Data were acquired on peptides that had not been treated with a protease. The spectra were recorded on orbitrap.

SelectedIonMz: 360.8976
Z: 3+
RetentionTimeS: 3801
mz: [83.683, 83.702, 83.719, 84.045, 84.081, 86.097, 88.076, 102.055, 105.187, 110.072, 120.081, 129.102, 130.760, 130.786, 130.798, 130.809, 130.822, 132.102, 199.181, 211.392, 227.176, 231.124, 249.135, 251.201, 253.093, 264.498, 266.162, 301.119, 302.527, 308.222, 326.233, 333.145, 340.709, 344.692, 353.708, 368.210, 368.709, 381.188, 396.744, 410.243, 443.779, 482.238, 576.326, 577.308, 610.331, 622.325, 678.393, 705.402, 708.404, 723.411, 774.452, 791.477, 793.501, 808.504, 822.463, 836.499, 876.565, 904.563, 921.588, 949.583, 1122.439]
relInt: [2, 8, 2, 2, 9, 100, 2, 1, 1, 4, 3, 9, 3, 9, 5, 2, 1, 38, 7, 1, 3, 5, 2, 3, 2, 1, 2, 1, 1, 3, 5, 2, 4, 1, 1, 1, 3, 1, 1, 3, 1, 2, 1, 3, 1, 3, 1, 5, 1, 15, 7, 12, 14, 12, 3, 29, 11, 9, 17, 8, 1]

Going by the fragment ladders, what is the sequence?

At charge 3+, a precursor m/z of 360.8976 gives a neutral mass of 1079.671 Da.

b fragments, read from the N-terminus, starting with one proton (1.007):
b2 266.162: +265.155 = a gap consistent with H + K
b3 381.188: +115.026 = D
b4 482.238: +101.050 = T
b5 610.331: +128.093 = K
b6 723.411: +113.080 = L/I
b7 836.499: +113.088 = L/I
b8 949.583: +113.084 = L/I
MH+ minus water minus the last b ion: 113.08 = L/I

Together the steps give [265.155]DTKLLLL, with each open stretch written as its mass. I and L are not distinguished.

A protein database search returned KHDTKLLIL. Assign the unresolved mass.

The gap of 265.155 is KH, calculated 265.154.
Calculated mass 1079.670 Da; observed 1079.671 Da.

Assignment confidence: high, 99%
Peak labels: 84.081 is imm(K-NH3); 86.097 is imm(L/I); 110.072 is imm(H); 132.102 is y(1); 227.176 is y(2)-H2O; 249.135 is b(2)-NH3; 253.093 is int. HD; 266.162 is b(2); 381.188 is b(3); 410.243 is b(7)-NH3^2; 482.238 is b(4); 610.331 is b(5); 705.402 is b(6)-H2O; 723.411 is b(6); 808.504 is a(7); 836.499 is b(7); 921.588 is a(8); 949.583 is b(8)